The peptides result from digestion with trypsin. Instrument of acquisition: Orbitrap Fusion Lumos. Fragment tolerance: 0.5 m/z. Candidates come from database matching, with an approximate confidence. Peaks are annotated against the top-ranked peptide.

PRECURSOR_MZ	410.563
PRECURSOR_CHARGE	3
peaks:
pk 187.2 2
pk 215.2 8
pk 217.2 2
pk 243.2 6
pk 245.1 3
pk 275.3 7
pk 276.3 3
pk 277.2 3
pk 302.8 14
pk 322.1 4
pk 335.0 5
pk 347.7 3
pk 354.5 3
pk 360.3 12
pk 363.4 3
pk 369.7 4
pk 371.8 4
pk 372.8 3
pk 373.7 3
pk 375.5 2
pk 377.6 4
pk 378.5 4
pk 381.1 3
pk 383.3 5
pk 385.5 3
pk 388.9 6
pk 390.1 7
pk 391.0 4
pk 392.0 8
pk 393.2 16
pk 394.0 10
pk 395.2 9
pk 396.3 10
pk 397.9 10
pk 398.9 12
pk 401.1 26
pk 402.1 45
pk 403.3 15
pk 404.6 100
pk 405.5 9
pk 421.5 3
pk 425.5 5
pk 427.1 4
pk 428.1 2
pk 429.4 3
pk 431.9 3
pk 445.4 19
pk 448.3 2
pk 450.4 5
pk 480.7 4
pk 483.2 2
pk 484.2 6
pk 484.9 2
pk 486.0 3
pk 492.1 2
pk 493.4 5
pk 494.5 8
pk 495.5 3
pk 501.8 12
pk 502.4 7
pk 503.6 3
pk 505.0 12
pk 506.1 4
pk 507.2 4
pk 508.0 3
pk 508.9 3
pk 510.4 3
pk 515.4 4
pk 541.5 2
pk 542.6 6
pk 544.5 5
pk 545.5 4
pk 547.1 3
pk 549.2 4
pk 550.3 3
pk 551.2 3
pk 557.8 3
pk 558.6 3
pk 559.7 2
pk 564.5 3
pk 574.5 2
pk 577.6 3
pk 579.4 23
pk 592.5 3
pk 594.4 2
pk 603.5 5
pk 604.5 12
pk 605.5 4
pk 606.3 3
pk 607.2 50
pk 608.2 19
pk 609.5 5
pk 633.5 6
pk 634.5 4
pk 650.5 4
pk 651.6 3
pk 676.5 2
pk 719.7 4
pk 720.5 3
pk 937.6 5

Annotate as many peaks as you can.
404.6 [parent-H2O^3+], 401.1 [y7-NH3^2+ or y7-H2O^2+], 445.4 [y8^2+], 302.8 [y5^2+], 501.8 [y9^2+], 505.0 [y4], 360.3 [y6^2+], 604.5 [y5], 390.1 [y3], 605.5 [y5 isotope], 506.1 [y4 isotope]

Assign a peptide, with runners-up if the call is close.
1) QVIAVDVDDKK, confident

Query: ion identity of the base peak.
At m/z 404.6 the ion is parent-H2O^3+, which denotes the whole peptide after loss of water.

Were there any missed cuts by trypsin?
Yes; the enzyme missed 1, after K10.

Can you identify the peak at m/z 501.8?
Ion y9^2+ is the peak at m/z 501.8: the last 9 residues (IAVDVDDKK), charge 2+.